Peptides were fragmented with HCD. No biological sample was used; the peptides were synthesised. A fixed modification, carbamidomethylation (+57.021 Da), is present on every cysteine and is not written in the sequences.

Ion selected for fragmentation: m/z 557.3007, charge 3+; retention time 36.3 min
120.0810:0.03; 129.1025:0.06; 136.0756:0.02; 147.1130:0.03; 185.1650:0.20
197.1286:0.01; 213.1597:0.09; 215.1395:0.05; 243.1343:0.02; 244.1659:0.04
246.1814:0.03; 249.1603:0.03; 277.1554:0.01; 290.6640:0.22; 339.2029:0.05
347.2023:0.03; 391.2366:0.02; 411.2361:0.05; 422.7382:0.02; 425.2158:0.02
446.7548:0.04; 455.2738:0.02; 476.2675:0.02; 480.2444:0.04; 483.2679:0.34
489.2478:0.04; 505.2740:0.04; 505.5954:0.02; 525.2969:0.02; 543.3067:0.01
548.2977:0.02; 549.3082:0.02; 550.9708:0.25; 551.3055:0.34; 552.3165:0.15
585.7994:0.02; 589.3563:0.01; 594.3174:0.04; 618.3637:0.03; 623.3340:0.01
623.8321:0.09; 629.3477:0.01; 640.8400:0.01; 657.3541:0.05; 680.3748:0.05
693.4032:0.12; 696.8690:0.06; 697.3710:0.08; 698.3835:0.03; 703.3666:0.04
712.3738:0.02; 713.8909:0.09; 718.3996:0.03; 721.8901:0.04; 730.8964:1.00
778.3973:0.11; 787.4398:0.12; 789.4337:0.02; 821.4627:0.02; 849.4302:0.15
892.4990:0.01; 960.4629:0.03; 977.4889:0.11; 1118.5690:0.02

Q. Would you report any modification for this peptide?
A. No, there is none to report.

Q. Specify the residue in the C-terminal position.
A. K, that is, lysine.

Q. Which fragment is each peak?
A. 120.0810 is F immonium, 129.1025 is y1-H2O, 147.1130 is y1, 244.1659 is y2, 290.6640 is b6 2+, 339.2029 is PIQ internal, 347.2023 is b7 2+, 391.2366 is y3, 411.2361 is b8 2+, 425.2158 is y7 2+, 446.7548 is b9 2+, 455.2738 is a5, 483.2679 is b5, 489.2478 is y8 2+, 505.2740 is y4, 585.7994 is y10-NH3 2+, 594.3174 is y10 2+, 618.3637 is y5, 693.4032 is b7, 778.3973 is y6, 821.4627 is b8, 849.4302 is y7, 892.4990 is b9, 960.4629 is y8-NH3, 977.4889 is y8

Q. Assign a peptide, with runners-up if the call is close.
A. RSAPAPIQACLNFPK
Match confidence: 99%

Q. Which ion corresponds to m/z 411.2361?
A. m/z 411.2361: b8 2+, the first 8 residues (RSAPAPIQ), charge 2+.

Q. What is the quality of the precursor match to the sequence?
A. Using the theoretical m/z of 557.2996, one obtains an error of +2.0 ppm.

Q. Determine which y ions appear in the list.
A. y1, y2, y3, y4, y5, y6, y7, y8 and y10.

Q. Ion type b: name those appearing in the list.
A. b5, b6, b7, b8 and b9.